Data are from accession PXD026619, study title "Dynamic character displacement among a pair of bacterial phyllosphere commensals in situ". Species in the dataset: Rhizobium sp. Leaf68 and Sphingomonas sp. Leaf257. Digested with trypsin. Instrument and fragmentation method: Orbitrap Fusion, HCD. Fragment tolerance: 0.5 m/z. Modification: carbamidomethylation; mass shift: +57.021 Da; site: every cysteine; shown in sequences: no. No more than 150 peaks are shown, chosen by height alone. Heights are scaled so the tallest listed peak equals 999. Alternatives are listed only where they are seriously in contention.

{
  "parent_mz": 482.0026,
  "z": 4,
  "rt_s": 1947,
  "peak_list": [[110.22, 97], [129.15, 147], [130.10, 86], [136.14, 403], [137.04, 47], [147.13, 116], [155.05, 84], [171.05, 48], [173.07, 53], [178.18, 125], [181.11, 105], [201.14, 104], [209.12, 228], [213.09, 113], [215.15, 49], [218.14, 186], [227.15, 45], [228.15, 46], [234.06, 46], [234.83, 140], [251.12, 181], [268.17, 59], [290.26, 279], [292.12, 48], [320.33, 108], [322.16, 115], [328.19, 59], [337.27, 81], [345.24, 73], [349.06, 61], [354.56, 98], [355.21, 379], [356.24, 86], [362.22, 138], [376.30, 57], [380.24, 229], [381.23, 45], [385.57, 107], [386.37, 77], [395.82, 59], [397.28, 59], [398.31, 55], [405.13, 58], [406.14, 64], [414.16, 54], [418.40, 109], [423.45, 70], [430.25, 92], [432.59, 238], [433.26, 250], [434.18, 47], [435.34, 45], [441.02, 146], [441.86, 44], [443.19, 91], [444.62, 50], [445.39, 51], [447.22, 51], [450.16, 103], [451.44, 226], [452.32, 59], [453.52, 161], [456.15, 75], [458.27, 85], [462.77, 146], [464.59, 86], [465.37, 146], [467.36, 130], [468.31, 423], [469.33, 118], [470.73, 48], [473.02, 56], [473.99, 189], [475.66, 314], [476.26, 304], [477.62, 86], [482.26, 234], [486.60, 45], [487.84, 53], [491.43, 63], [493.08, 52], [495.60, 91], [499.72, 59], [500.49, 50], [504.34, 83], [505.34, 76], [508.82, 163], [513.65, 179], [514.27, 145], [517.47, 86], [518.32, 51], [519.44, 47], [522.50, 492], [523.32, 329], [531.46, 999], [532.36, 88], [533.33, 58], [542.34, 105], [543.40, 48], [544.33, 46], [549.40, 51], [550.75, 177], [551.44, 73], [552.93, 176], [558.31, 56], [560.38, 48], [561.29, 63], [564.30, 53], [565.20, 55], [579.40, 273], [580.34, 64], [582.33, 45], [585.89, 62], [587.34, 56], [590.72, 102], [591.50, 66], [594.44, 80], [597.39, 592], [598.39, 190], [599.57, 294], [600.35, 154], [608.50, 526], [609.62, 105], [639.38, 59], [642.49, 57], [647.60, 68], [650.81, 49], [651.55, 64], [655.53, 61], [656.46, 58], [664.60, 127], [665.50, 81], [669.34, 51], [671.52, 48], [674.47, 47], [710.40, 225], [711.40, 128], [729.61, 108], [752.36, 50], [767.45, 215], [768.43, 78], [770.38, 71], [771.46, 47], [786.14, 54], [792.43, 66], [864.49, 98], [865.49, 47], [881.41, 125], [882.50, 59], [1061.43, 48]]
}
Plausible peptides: {"DGTRKPDYQPGLELHAK": "99%"}
PTMs: none; Molecular formula: C84H133N25O27; Theoretical neutral mass: 1923.9803 Da; Mass error: +0.5 ppm; Backbone bonds with an ion: 13 of 16; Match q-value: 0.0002; Protein match: Electron transfer flavoprotein-ubiquinone oxidoreductase (N4G62_06670, A0ABU5LPR7); Residues the ladder does not order: D1-G2, T3-R4, P6-D7
Peak assignments:
y1 147.13
y2 218.14
y3 355.21
y4 468.31
y4++ 234.83
y5 597.39
y6 710.40
y7 767.45
y8 864.49
b2 173.07
b4 430.25
b5 558.31
b7 770.38
b8++ 467.36
b9 1061.43
b9++ 531.46
b11++ 608.50
b13++ 729.61
y1-H2O 129.15
y2-NH3 201.14
b2-H2O 155.05
b7-H2O 752.36
b8-H2O++ 458.27
b9-H2O++ 522.50
p-H2O++++ 477.62
imm Y 136.14
y3 13C 356.24
y4 13C 469.33
y5 13C 598.39
y6 13C 711.40
y7 13C 768.43
y8 13C 865.49